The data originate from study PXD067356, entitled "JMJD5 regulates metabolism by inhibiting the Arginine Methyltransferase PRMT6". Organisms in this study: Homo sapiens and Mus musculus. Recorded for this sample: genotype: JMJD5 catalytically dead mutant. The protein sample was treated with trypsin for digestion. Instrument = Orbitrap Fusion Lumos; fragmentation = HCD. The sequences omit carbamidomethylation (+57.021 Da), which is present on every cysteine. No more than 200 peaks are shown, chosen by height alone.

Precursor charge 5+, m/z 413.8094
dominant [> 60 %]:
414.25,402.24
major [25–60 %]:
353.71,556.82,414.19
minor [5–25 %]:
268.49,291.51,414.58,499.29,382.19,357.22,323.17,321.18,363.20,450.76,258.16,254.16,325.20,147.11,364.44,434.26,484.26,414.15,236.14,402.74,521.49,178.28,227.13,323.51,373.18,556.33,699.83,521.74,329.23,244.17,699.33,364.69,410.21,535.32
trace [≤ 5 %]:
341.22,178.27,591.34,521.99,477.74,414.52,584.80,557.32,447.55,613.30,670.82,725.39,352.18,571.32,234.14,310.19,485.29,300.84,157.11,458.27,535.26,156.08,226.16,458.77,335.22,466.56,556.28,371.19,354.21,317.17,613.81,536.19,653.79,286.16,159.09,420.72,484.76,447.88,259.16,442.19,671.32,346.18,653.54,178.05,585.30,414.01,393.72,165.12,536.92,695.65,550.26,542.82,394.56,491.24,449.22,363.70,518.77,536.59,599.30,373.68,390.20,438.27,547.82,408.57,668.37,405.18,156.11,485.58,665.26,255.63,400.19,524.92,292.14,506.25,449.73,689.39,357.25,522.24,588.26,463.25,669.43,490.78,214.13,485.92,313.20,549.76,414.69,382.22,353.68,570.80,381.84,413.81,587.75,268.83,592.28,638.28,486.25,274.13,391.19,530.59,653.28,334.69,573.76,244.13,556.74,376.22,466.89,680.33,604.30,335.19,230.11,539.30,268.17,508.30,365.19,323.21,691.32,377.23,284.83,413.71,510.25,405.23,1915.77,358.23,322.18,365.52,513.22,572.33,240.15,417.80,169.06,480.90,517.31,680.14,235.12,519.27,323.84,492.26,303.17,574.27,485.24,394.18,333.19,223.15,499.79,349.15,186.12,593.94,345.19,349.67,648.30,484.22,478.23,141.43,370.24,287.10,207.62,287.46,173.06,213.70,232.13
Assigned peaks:
y1 +K 147.11
y2 +S 234.14
y3 +S 321.18
y4 +I 434.26
y5 +H 571.32
y5^2 286.16
y6 +P 668.37
y6^2 334.69
y7 +G 725.39
y7^2 363.20
y8^2 +D 420.72
y9^2 +G 449.22
y10^2 +G 477.74
y11^2 +G 506.25
y12^2 +S 549.76
y13^3 +N(+0.98) 405.18
y16^3 +HRT 536.59
b2 +RT 258.16
b3 +V 357.22
b4 +T 458.27
b6^2 +HR 376.22
b7^3 +T 284.83
b8^2 +N(+0.98) 484.26
b8^3 323.17
b9^3 +S 352.18
b10^2 +G 556.28
b10^3 371.19
b11^2 +G 584.80
b11^3 390.20
b12^2 +G 613.30
b13^2 +D 670.82
b13^3 447.55
b14^2 +G 699.33
b14^3 466.56
y3-H2O 303.17
b2-H2O 240.15
b9-H2O^2 518.77
b12-H2O^2 604.30
a3 329.23
parent^5 413.81
internal-GGGD 287.10
internal-GPH 292.14
internal-RTN(+0.98) 373.18
internal-GPHI 405.23
b2 isotope 259.16
y3 isotope 322.18
b8^3 isotope 323.51
b8^3 2nd isotope 323.84
b3 isotope 358.23
y7^2 isotope 363.70
parent^5 isotope 414.01
b13^3 isotope 447.88
y9^2 isotope 449.73
b14^3 isotope 466.89
y10^2 isotope 478.23
b8^2 isotope 484.76
b9-H2O^2 isotope 519.27
y16^3 isotope 536.92
y12^2 isotope 550.26
b11^2 isotope 585.30
b12^2 isotope 613.81
b13^2 isotope 671.32
b14^2 isotope 699.83
Likeliest peptide: RTVTHRTN(+0.98)SGGGDGPHISSK
Confidence: 95%
Close rivals: none
PTMs: deamidation on N8 | Molecular formula: C83H137N31O31 | Monoisotopic mass: 2064.0097 Da | Intensity explained: 25% | Backbone bonds with an ion: 17 of 19 | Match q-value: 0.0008 | Source protein: RNA-binding protein 33 (RBM33, Q96EV2) | Protein's organism: Homo sapiens | Observed mass: 2064.011 Da